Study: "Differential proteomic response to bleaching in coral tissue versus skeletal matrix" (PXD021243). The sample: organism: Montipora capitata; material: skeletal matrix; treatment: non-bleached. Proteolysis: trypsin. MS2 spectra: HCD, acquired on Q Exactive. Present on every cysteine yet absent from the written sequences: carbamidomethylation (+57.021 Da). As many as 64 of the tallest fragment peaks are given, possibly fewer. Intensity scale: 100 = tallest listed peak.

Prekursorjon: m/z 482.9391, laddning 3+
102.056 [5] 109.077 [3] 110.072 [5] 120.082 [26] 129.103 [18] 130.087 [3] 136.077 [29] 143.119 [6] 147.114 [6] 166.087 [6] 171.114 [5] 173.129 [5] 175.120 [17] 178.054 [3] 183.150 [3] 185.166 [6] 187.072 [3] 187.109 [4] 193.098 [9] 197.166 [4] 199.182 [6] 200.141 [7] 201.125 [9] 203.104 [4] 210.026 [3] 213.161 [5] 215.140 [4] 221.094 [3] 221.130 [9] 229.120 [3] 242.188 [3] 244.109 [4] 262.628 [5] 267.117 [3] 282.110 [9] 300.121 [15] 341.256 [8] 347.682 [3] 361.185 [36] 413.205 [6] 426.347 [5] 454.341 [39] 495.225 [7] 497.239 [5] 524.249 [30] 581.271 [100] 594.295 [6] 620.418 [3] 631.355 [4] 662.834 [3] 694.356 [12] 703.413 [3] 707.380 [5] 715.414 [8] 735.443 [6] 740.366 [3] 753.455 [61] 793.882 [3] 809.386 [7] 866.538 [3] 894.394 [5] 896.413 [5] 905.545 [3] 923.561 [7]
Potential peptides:
1) KLVVPSELGYGER (almost certain)
Modifications: none
Elemental formula: C65H107N17O20
Monoisotopic mass: 1445.7878 Da
Precursor error: +5.3 ppm
Intensity explained: 57%
Backbone bonds with an ion: 7 of 12
Order taken from the database: K1-L2, V4-E7, G11-E12
Ion assignments:
E immonium	102.056
Y immonium	136.077
LG-CO internal	143.119
LG internal	171.114
y(1)+	175.120
LV-CO internal	185.166
GE internal	187.072
GY-CO internal	193.098
LV internal	213.161
GY internal	221.094
b(2)+	242.188
y(4)++	262.628
b(3)+	341.256
y(6)++	347.682
y(3)+	361.185
VPSE internal	413.205
y(4)+	524.249
y(5)+	581.271
y(6)+	694.356
b(7)-H2O+	735.443
b(7)+	753.455
b(8)+	866.538
b(9)-H2O+	905.545
b(9)+	923.561